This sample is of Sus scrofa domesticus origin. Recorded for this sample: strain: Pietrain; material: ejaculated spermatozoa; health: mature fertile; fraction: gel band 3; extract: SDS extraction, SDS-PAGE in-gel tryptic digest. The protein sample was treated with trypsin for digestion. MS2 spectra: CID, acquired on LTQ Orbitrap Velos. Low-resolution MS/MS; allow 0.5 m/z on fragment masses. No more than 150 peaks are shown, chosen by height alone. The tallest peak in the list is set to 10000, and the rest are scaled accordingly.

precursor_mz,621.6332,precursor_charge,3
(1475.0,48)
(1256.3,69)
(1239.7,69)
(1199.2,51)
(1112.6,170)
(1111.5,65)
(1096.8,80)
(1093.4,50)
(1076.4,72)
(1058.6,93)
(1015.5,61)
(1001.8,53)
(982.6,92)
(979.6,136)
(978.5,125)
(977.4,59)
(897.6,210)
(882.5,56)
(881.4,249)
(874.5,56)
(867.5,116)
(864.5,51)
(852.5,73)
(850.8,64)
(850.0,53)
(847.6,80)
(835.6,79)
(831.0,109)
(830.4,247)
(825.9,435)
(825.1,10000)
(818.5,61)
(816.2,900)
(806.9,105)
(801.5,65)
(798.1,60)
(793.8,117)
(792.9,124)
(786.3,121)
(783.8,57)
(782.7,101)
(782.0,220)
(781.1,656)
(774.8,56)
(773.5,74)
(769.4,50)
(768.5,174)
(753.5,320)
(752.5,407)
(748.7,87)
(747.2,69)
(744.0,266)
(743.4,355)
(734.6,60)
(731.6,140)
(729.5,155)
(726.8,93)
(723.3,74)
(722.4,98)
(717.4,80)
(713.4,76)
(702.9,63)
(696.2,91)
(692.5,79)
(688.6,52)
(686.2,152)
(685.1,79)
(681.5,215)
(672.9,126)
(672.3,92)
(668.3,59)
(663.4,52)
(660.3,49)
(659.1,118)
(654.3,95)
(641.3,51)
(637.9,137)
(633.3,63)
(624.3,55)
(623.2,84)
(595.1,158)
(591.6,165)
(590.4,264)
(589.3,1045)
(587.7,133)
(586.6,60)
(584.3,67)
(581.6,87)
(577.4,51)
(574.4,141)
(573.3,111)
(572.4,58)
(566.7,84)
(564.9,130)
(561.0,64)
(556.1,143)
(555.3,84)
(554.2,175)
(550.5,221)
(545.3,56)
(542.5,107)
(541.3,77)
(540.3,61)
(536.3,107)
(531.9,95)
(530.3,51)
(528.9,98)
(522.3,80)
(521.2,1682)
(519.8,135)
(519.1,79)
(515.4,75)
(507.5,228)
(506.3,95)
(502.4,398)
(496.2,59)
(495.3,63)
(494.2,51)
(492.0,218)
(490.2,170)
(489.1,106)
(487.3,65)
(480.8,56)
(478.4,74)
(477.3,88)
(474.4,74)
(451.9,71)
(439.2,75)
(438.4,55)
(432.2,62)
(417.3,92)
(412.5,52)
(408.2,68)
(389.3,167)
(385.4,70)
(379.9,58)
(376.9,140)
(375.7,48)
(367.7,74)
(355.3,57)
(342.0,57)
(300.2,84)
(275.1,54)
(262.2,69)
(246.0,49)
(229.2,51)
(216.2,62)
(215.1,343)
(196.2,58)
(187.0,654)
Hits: {"TIYDKM(ox)VDEYSLNAGK": "99%"}
Modifications: oxidation on M6; Calculated mass: 1861.8768 Da; Error: +0.5 ppm; Intensity explained: 48%; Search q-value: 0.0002; Residues whose order the peaks leave open: T1-I2, D4-D8, L12-A14, G15-K16
What each peak is:
m/z 502.4: y(5)
m/z 589.3: y(6) +S
m/z 752.5: y(7) +Y
m/z 743.4: y(13)++
m/z 825.1: y(14)++ +Y
m/z 550.5: y(14)+++
m/z 215.1: b(2) +TI
m/z 492.0: b(8)++
m/z 681.5: b(11)++ +EYS
m/z 830.4: b(14)++ +LNA
m/z 816.2: y(14)-H2O++
m/z 590.4: y(6) isotope